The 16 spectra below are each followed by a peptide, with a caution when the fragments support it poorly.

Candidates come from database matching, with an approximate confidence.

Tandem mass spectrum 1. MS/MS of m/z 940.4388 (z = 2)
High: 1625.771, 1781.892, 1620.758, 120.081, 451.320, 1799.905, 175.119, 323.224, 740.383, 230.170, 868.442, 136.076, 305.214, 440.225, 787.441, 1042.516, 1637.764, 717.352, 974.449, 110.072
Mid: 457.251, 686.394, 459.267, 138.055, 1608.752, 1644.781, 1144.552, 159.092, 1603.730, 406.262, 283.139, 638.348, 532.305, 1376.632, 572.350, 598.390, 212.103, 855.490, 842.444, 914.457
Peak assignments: 120.081 (F immonium); 136.076 (Y immonium); 159.092 (W immonium); 175.119 (y1); 283.139 (int(PNA)); 305.214 (tag ion); 406.262 (b1); 440.225 (y4-17); 457.251 (y4); 638.348 (b3-98); 740.383 (y6); 868.442 (y7); 914.457 (b5-98); 1042.516 (b6-98); 1144.552 (y9); 1376.632 (y11-98)
Top hit: (tmtpro)-TYS(ph)FEQPWPNAR [very strong]
Elemental formula: C77[13C]7H120N19[15N]2O26P
Cleavages seen: 6 of 11
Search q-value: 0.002
Measured neutral mass: 1878.863 Da
Order not fixed by the main ion series: Y2-S3, F4-E5, P7-W8, P9-A11

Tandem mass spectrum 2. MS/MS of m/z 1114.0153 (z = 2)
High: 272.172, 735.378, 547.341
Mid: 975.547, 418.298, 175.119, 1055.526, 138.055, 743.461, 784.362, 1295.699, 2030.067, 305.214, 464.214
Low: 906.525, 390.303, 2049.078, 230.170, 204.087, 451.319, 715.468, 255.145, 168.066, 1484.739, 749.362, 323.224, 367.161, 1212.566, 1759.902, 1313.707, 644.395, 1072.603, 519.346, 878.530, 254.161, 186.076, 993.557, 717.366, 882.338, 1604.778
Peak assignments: 175.119 (y1); 254.161 (y2-18); 255.145 (y2-17); 272.172 (y2); 305.214 (tag ion); 367.161 (int(PPGD)); 390.303 (a1); 418.298 (b1); 464.214 (int(PPPGD)); 519.346 (a2); 547.341 (b2); 644.395 (b3); 715.468 (a4); 717.366 (y7-18); 735.378 (y7); 743.461 (b4); 878.530 (a5); 906.525 (b5); 975.547 (b6-98); 1072.603 (b7-98)
Top hit: (tmtpro)-LEPVYS(ph)PPGS(ph)PPPGDPR as its M+1 isotope [very strong]
Elemental formula: C88[13C]7H147N21[15N]2O34P2
Cleavages seen: 8 of 16
Measured neutral mass: 2226.016 Da (M+1 peak)
Order not fixed by the main ion series: S6-S10, P11-D15

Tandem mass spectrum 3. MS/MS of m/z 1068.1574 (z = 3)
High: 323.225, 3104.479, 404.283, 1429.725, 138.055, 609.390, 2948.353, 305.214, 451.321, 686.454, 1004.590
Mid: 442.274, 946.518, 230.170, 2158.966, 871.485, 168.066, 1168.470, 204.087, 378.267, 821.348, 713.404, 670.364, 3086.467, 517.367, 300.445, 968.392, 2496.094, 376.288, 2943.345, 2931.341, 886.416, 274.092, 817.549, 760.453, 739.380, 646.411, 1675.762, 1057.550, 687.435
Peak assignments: 305.214 (tag ion); 376.288 (a1); 404.283 (b1); 451.321 (y1); 517.367 (b2); 609.390 (y3); 646.411 (b3); 760.453 (b4); 871.485 (y5); 946.518 (b6); 1057.550 (y7); 1675.762 (b13-18); 2158.966 (y17-98); 2496.094 (b20-98)
Top hit: (tmtpro)-VIENADGSEEETDT(ph)RDADFN(deam)GTK(tmtpro) [strong]
Elemental formula: C117[13C]14H207N30[15N]4O56P
Cleavages seen: 9 of 22
Measured neutral mass: 3201.450 Da
Order not fixed by the main ion series: A5-D6, G7-D16, A17-D18, F19-N20, G21-T22

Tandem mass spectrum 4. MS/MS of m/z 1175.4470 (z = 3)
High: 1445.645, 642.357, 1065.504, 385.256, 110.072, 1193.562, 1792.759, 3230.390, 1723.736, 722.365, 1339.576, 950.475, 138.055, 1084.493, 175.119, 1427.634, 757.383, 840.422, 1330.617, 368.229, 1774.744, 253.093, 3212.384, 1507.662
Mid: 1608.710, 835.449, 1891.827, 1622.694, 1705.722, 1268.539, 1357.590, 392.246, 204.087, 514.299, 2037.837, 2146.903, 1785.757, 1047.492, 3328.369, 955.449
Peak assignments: 110.072 (H immonium); 175.119 (y1); 253.093 (int(HD)); 368.229 (y3-17); 385.256 (y3); 392.246 (b1); 514.299 (y4); 642.357 (y5); 722.365 (b4); 757.383 (y6); 835.449 (b5); 840.422 (y7-98); 950.475 (b6); 955.449 (y8-98); 1047.492 (b7-18); 1065.504 (b7); 1084.493 (y9-98); 1193.562 (b8); 1330.617 (b9); 1427.634 (b10-18); 1445.645 (b10); 1608.710 (b11); 1705.722 (b12-18); 1723.736 (b12); 1792.759 (b13-98); 1891.827 (b14-98)
Top hit: (tmtpro)-SQSDLDDQHDYDS(ph)VAS(ph)DEDT(ph)DQEPLR [very strong]
Elemental formula: C127[13C]7H206N35[15N]2O68P3
Cleavages seen: 15 of 25
Measured neutral mass: 3523.319 Da
Order not fixed by the main ion series: Q2-D4, S13-T20, P24-L25

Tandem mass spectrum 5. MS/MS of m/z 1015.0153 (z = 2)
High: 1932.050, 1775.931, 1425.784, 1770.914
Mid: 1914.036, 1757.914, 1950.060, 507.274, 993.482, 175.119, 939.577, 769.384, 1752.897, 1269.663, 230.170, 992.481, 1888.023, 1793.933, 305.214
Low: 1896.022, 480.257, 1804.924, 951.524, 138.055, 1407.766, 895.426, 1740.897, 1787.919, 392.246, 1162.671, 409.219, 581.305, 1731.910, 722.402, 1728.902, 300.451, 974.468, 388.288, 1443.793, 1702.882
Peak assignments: 175.119 (y1); 305.214 (tag ion); 392.246 (b1); 409.219 (y3); 480.257 (y4); 507.274 (b2); 581.305 (y5); 769.384 (y7); 895.426 (y9-98); 939.577 (b3); 992.481 (y10-98); 1162.671 (b6-98)
Top hit: (tmtpro)-SDK(tmtpro)PGS(ph)TSTASFR [strong]
Elemental formula: C71[13C]14H140N19[15N]4O31P
Cleavages seen: 8 of 12
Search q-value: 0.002
Measured neutral mass: 2028.016 Da
Order not fixed by the main ion series: P4-S6, T7-S8, S11-F12

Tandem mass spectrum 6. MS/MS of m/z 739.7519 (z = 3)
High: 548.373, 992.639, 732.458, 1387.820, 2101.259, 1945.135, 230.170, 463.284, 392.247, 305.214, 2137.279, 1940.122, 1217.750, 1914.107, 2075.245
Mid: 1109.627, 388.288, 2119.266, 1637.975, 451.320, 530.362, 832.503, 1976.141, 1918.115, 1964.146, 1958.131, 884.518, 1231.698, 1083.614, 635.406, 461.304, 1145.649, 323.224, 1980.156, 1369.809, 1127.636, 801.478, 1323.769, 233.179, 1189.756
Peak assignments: 305.214 (tag ion); 392.247 (b1); 451.320 (y1); 463.284 (b2); 530.362 (y2-18); 548.373 (y2); 635.406 (y3); 732.458 (y4); 801.478 (y5-98); 992.639 (b4); 1127.636 (y8-98); 1189.756 (a6); 1217.750 (b6); 1387.820 (b8-98)
Top hit: (tmtpro)-SAPK(tmtpro)PQTS(ph)PSPK(tmtpro) [strong]; alternatively (tmtpro)-SAPK(tmtpro)PQT(ph)SPSPK(tmtpro) [very weak]
Elemental formula: C77[13C]21H165N18[15N]6O30P
Cleavages seen: 8 of 11
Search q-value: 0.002
Measured neutral mass: 2216.234 Da
Order not fixed by the main ion series: P3-K4, P5-Q6, T7-S8

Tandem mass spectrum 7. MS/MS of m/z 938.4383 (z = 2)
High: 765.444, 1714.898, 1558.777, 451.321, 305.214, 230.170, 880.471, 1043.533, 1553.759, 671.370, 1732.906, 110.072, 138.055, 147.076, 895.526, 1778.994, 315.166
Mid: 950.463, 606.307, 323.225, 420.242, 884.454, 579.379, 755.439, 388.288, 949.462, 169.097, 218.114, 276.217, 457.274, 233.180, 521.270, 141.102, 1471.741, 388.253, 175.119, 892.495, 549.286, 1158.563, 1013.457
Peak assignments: 305.214 (tag ion); 451.321 (y1); 521.270 (b2-98); 579.379 (y2); 765.444 (y4); 880.471 (y5); 1013.457 (b6-98); 1043.533 (y6); 1158.563 (y7)
Top hit: (tmtpro)-M(ox)S(ph)VDYN(deam)GEQK(tmtpro) [weak]
Measured neutral mass: 1874.862 Da

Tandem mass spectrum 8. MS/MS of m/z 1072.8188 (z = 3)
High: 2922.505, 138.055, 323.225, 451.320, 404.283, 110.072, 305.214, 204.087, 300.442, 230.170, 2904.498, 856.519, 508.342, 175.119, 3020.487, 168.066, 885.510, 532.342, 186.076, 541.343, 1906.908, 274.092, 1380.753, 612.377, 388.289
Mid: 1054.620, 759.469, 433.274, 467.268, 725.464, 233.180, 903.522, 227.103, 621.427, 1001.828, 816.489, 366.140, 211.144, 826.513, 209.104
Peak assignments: 110.072 (H immonium); 305.214 (tag ion); 404.283 (b1); 451.320 (y1); 508.342 (y2); 541.343 (b2); 612.377 (b3); 621.427 (y3); 725.464 (b4); 826.513 (b5); 1054.620 (b7); 1906.908 (b15-98)
Top hit: (tmtpro)-VHALTVEEEDDS(ph)ASHLS(ph)GSS(ph)LGK(tmtpro) [very weak]; alternatively (tmtpro)-VHALTVEEEDDSASHLS(ph)GS(ph)S(ph)LGK(tmtpro) [very weak]; alternatively (tmtpro)-VHALTVEEEDDSAS(ph)HLS(ph)GSS(ph)LGK(tmtpro) [very weak]; alternatively (tmtpro)-VHALTVEEEDDS(ph)ASHLSGS(ph)S(ph)LGK(tmtpro) [very weak]
Measured neutral mass: 3215.435 Da

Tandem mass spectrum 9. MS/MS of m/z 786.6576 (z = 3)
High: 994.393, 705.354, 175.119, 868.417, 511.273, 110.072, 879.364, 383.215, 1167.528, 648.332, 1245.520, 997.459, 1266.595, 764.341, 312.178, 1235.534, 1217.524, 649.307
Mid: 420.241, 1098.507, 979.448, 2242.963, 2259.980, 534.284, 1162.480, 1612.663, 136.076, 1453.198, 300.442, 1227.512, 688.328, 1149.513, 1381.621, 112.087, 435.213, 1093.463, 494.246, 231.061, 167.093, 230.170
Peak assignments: 110.072 (H immonium); 112.087 (R-17 immonium); 136.076 (Y immonium); 175.119 (y1); 231.061 (int(DD)); 312.178 (y2); 383.215 (y3); 420.241 (b1); 494.246 (y4-17); 511.273 (y4); 534.284 (b2); 648.332 (y5); 649.307 (b3); 688.328 (y6-17); 705.354 (y6); 764.341 (b4); 868.417 (y7); 879.364 (b5); 979.448 (y8-18); 994.393 (b6); 997.459 (y8); 1093.463 (b7); 1098.507 (y9); 1162.480 (b8-98); 1167.528 (y10-98); 1266.595 (y11-98); 1381.621 (y12-98); 1612.663 (b12-98)
Top hit: (tmtpro)-DNDDDDVS(ph)TEYGHQAHR [strong]
Elemental formula: C86[13C]7H138N27[15N]2O41P
Cleavages seen: 16 of 16
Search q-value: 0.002
Measured neutral mass: 2356.951 Da
Order not fixed by the main ion series: none

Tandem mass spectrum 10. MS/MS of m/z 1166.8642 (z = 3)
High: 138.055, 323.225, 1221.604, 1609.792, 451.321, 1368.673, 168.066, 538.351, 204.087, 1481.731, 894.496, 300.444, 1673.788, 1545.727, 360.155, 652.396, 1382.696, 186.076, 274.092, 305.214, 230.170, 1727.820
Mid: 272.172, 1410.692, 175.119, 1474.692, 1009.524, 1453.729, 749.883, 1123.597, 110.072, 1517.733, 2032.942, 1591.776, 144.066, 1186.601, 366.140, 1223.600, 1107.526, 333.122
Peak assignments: 110.072 (H immonium); 305.214 (tag ion); 360.155 (int(PFD)); 451.321 (y1); 538.351 (y2); 652.396 (y3); 894.496 (y5); 1009.524 (y6); 1107.526 (y7-17); 1221.604 (y8); 1368.673 (y9); 1474.692 (b12-98); 1545.727 (b13-98); 1673.788 (b14-98); 1727.820 (y12); 2032.942 (b17-98)
Top hit: (tmtpro)-M(ox)GQAGS(ph)TISN(deam)SHAQPFDFPDDNQNSK(tmtpro) [moderate]; alternatively (tmtpro)-M(ox)GQ(deam)AGS(ph)TISNSHAQPFDFPDDNQNSK(tmtpro) [very weak]
Measured neutral mass: 3497.571 Da

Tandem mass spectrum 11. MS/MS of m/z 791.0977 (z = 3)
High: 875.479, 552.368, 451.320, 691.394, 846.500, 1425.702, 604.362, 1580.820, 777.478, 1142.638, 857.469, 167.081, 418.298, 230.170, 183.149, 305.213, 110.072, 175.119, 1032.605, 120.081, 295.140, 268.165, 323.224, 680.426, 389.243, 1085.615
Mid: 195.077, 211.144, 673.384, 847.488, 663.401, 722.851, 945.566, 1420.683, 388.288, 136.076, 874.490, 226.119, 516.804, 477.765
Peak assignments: 183.149 (int(PL-28)); 211.144 (int(PL)); 226.119 (int(PQ)); 268.165 (int(PLG)); 305.213 (tag ion); 389.243 (y4^2); 418.298 (b1); 451.320 (y1); 516.804 (y7-98^2); 552.368 (y2); 604.362 (b3); 663.401 (y3-17); 673.384 (b4-18); 680.426 (y3); 691.394 (b4); 777.478 (y4); 846.500 (y5-98); 847.488 (a6); 857.469 (b6-18); 875.479 (b6); 945.566 (y6-98); 1032.605 (y7-98); 1085.615 (b8); 1142.638 (b9)
Top hit: (tmtpro)-LADSPSPLGVSVS(ph)PQTK(tmtpro) [very strong]
Elemental formula: C89[13C]14H174N21[15N]4O35P
Cleavages seen: 10 of 16
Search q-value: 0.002
Measured neutral mass: 2370.271 Da
Order not fixed by the main ion series: A2-D3, P5-S6, P7-L8, V10-S13

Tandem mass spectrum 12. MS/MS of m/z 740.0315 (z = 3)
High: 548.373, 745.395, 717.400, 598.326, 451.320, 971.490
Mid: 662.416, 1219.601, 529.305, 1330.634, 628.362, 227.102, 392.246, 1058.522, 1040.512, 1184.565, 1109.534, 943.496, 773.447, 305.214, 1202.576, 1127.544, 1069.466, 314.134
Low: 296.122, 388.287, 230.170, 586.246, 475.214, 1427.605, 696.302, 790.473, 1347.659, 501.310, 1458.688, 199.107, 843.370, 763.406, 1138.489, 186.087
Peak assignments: 186.087 (int(GQ)); 199.107 (int(PE-28)); 227.102 (int(PE)); 296.122 (int(PES-18)); 305.214 (tag ion); 314.134 (int(PES)); 392.246 (b1); 451.320 (y1); 501.310 (a2); 529.305 (b2); 548.373 (y2); 586.246 (int(PESSGQ)); 598.326 (b3-98); 662.416 (y3); 696.302 (b3); 745.395 (b4-98); 773.447 (y4-17); 790.473 (y4); 843.370 (b4); 971.490 (b6-98); 1058.522 (b7-98); 1069.466 (b6); 1138.489 (b7-18); 1202.576 (b9-98); 1330.634 (b10-98); 1458.688 (b11-98)
Top hit: (tmtpro)-SHS(ph)FPESSGQQNPK(tmtpro) [very strong]
Elemental formula: C80[13C]14H147N22[15N]4O33P
Cleavages seen: 9 of 13
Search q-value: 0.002
Measured neutral mass: 2217.073 Da
Order not fixed by the main ion series: P5-E6, S7-Q10

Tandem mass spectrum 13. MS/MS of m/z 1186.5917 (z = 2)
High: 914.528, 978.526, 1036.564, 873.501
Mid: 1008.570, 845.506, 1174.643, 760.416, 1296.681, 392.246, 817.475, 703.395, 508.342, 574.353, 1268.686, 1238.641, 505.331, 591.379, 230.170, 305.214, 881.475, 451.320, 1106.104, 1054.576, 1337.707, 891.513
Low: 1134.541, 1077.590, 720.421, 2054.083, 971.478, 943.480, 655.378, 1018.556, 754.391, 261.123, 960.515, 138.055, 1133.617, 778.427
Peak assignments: 261.123 (int(YP)); 305.214 (tag ion); 392.246 (b1); 451.320 (y1); 505.331 (b2); 508.342 (y2); 574.353 (b3-98); 591.379 (y3-64); 655.378 (y3); 703.395 (b4-98); 720.421 (y4-64); 760.416 (b5-98); 817.475 (y5-64); 873.501 (b6-98); 881.475 (y5); 914.528 (y6-64); 943.480 (a6); 960.515 (y6-18); 971.478 (b6); 978.526 (y6); 1036.564 (b7-98); 1077.590 (y7-64); 1133.617 (b8-98); 1134.541 (b7); 1174.643 (y8-64); 1238.641 (y8); 1296.681 (b9-98); 1337.707 (y9-64)
Top hit: (tmtpro)-SLS(ph)EGLYPYPPEM(ox)GK(tmtpro) [very strong]
Elemental formula: C92[13C]14H165N18[15N]4O34PS
Cleavages seen: 9 of 14
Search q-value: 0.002
Measured neutral mass: 2371.169 Da
Order not fixed by the main ion series: S3-L6, P8-Y9, P11-E12

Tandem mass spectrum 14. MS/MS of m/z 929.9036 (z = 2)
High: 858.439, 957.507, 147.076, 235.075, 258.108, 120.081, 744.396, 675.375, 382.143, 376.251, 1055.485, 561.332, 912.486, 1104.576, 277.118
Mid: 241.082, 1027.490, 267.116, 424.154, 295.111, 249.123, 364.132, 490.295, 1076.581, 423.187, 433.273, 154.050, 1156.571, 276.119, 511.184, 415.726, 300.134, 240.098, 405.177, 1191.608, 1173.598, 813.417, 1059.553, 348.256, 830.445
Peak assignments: 120.081 (F immonium); 147.076 (y1); 235.075 (int(SM(ox))); 249.123 (int(FE-28)); 258.108 (y2-18); 267.116 (int(M(ox)F-28)); 276.119 (y2); 277.118 (int(FE)); 295.111 (int(M(ox)F)); 348.256 (a1); 364.132 (int(FSM(ox)-18)); 376.251 (b1); 382.143 (int(FSM(ox))); 405.177 (y3-18); 423.187 (y3); 424.154 (int(M(ox)FE)); 433.273 (b2); 490.295 (b3); 511.184 (int(SM(ox)FE)); 561.332 (b4); 675.375 (b5); 744.396 (b6-98); 858.439 (b7-98); 957.507 (b8-98); 1027.490 (a8); 1055.485 (b8); 1104.576 (b9-98); 1191.608 (b10-98)
Top hit: (tmtpro)-AGGANS(ph)NVFSM(ox)FEQ [very strong]
Elemental formula: C70[13C]7H117N18[15N]2O29PS
Cleavages seen: 9 of 13
Measured neutral mass: 1857.793 Da
Order not fixed by the main ion series: S6-V8, F9-M11

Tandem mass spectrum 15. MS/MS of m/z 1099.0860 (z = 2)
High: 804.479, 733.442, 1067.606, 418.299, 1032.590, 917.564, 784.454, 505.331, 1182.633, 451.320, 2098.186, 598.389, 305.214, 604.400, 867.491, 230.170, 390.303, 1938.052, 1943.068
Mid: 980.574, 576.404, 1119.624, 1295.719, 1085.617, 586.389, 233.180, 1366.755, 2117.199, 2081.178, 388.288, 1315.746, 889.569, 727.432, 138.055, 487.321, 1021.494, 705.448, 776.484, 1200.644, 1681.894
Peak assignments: 305.214 (tag ion); 390.303 (a1); 418.299 (b1); 451.320 (y1); 487.321 (b2-18); 505.331 (b2); 576.404 (a3); 586.389 (b3-18); 598.389 (y2); 604.400 (b3); 705.448 (a4); 727.432 (y3); 733.442 (b4); 776.484 (a5); 784.454 (y4); 804.479 (b5); 867.491 (y5-18); 889.569 (a6); 917.564 (b6); 980.574 (y6-18); 1032.590 (b7); 1067.606 (y7-98); 1182.633 (y8-98); 1295.719 (y9-98); 1315.746 (b10-98); 1366.755 (y10-98); 1681.894 (y13-98)
Top hit: (tmtpro)-LSVEALN(deam)S(ph)LTGEFK(tmtpro) [strong]
Elemental formula: C83[13C]14H160N17[15N]4O33P
Cleavages seen: 11 of 13
Measured neutral mass: 2196.157 Da
Order not fixed by the main ion series: S8-T10

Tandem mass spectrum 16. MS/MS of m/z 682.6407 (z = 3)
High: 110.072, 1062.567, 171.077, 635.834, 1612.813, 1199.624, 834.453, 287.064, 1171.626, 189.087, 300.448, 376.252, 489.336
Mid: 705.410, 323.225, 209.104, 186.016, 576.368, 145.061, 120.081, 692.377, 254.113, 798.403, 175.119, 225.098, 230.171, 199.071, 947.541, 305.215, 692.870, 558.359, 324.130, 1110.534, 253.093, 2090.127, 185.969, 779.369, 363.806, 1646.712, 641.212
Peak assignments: 110.072 (H immonium); 189.087 (y2-98); 209.104 (int(HA)); 225.098 (int(DH-28)); 253.093 (int(DH)); 287.064 (y2); 305.215 (tag ion); 324.130 (int(DHA)); 376.252 (b1); 489.336 (b2); 558.359 (b3-18); 576.368 (b3); 635.834 (b9^2); 692.377 (b10^2); 705.410 (b4); 798.403 (b12-17^2); 834.453 (b5); 947.541 (b6); 1062.567 (b7); 1171.626 (a8); 1199.624 (b8); 1612.813 (b12)
Top hit: (tmtpro)-AISEELDHALNDM(ox)T(ph)S [moderate]; alternatively (tmtpro)-AISEELDHALNDM(ox)TS(ph) [very weak]
Measured neutral mass: 2044.900 Da

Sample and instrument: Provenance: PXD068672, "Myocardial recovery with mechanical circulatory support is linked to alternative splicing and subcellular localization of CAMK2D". Species: Homo sapiens. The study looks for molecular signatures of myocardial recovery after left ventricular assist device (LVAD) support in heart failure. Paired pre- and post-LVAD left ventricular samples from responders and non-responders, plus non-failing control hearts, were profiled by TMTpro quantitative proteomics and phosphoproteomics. SP3 digestion with Lys-C/trypsin, serial TiO2 then Fe-NTA phosphopeptide enrichment, TMTpro labelling, high-pH reversed-phase fractionation into 12 fractions, nanoLC C18 on Q Exactive HF-X, MS2 by HCD. The protease used was trypsin. Instrument for these spectra: Q Exactive HF-X. Fragments with a clear isotope pattern were recalculated as singly charged ions.